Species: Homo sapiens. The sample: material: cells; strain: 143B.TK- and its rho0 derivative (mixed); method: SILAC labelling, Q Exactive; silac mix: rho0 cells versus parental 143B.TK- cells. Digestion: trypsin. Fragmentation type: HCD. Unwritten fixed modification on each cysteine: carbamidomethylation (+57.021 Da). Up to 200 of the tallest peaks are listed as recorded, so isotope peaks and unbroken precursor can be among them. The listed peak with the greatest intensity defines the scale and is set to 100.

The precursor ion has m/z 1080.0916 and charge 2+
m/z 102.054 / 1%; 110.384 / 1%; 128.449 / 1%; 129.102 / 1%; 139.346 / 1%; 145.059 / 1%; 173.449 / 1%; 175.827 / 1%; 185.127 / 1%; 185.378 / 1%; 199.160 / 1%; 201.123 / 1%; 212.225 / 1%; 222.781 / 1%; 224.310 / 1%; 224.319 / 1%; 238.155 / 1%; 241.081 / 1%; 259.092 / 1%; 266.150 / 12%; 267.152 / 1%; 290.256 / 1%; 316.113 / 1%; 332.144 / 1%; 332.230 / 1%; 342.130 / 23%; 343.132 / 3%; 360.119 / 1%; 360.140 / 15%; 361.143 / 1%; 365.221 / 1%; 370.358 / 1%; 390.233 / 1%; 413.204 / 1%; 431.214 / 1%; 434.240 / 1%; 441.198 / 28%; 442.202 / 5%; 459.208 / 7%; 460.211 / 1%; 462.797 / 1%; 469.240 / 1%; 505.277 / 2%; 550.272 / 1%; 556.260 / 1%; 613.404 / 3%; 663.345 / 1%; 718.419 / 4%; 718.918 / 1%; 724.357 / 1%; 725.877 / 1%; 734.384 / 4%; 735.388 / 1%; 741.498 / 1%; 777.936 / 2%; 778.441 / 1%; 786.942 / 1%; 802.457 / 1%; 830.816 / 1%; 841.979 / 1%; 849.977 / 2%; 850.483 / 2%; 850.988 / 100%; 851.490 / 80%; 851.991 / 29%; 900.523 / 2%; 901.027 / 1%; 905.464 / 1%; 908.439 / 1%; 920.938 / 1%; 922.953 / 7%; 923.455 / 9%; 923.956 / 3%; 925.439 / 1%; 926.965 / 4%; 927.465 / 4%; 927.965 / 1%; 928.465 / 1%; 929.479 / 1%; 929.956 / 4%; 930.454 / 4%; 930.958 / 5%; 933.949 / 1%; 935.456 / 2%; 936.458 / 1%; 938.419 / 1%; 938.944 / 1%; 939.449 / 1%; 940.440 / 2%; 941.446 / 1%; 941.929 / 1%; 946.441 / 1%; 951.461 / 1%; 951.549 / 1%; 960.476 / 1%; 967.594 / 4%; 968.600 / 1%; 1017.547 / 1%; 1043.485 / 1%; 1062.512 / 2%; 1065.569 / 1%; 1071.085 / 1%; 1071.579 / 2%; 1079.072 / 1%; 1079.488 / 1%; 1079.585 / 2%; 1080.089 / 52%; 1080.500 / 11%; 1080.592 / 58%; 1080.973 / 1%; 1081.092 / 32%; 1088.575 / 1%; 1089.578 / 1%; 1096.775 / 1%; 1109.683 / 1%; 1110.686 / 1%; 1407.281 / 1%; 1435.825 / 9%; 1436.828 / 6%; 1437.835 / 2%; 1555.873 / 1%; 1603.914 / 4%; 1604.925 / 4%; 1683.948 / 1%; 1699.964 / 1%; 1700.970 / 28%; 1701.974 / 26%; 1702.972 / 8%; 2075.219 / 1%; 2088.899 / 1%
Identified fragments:
332.230  y3 +GKK
613.404  y6 +PLA
741.498  y7 +K
967.594  y9 +PE
1435.825  y15
718.419  y15^2+
1603.914  y17 +PA
802.457  y17^2+
1700.970  y18 +P
850.988  y18^2+
900.523  y19^2+ +V
259.092  b2 +[Acetyl]-SE
360.140  b3 +T
459.208  b4 +V
556.260  b5 +P
724.357  b7 +PA
129.102  y1-18
1683.948  y18-17
841.979  y18-18^2+
241.081  b2-18
342.130  b3-18
441.198  b4-18
905.464  b19-18^2+
102.054  a1
332.144  a3
431.214  a4
1071.085  precursor-18^2+
1071.579  precursor-17^2+
1080.089  precursor^2+
185.127  int. LA
201.123  int. TV
266.150  int. PPA
365.221  int. VPPA
434.240  int. PPAPA
469.240  int. PAASAA
505.277  int. PPAPAA
267.152  int. PPA iso1
343.132  b3-18 iso1
361.143  b3 iso1
442.202  b4-18 iso1
460.211  b4 iso1
718.918  y15^2+ iso1
851.490  y18^2+ iso1
851.991  y18^2+ iso2
901.027  y19^2+ iso1
968.600  y9 iso1
1080.592  precursor^2+ iso1
1081.092  precursor^2+ iso2
1436.828  y15 iso1
1437.835  y15 iso2
1604.925  y17 iso1
1701.974  y18 iso1
1702.972  y18 iso2
Ranked matches:
1. [Acetyl]-SETVPPAPAASAAPEKPLAGKK (probable, 90%)
Mods: acetylation on the N-terminus | Theoretical neutral mass: 2158.1634 Da | Error: +2.4 ppm | Share of listed intensity explained: 84% | Source protein: Histone H1.1 (H1-1, Q02539) | Protein positions: 2-23 | Organism: Homo sapiens | Stretches of unproven order: S1-E2, P6-A7, P8-A13, P14-E15, P17-A19, G20-K22